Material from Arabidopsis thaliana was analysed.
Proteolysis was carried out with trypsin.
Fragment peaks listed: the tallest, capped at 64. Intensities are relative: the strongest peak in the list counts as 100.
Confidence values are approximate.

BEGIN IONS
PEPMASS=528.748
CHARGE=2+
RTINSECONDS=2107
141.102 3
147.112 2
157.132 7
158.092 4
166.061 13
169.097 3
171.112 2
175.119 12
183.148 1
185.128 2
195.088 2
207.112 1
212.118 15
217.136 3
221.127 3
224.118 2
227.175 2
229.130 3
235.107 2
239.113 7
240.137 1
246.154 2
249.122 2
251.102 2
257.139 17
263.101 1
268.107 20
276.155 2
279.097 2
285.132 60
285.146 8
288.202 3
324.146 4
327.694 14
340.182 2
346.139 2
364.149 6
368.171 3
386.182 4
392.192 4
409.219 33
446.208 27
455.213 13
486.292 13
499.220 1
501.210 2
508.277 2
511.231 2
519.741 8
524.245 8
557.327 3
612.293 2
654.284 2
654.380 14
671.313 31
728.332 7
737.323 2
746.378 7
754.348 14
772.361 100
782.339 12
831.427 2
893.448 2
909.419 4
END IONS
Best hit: FHTFDYAR - 99%
Calculated monoisotopic mass: 1055.4825 Da; Bond coverage: 7 of 7; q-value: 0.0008; Measured neutral mass: 1055.481 Da; Order not fixed by the main ion series: none
Peak assignments:
y1-NH3: 158.09
y1: 175.12
internal YA-CO: 207.11
internal TF-CO: 221.13
y2-NH3: 229.13
internal YA: 235.11
internal HT: 239.11
y2: 246.15
internal TF: 249.12
internal DY-CO: 251.10
a2: 257.14
internal FD: 263.10
internal DY: 279.10
b2: 285.13
internal TFD-H2O: 346.14
internal TFD: 364.15
b3-H2O: 368.17
b3: 386.18
y3-NH3: 392.19
y3: 409.22
y7-H2O(2+): 446.21
y7(2+): 455.21
internal HTFD: 501.21
precursor-H2O(2+): 519.74
y4: 524.25
y5-NH3: 654.28
y5: 671.31
y6-H2O: 754.35
y6: 772.36
y7: 909.42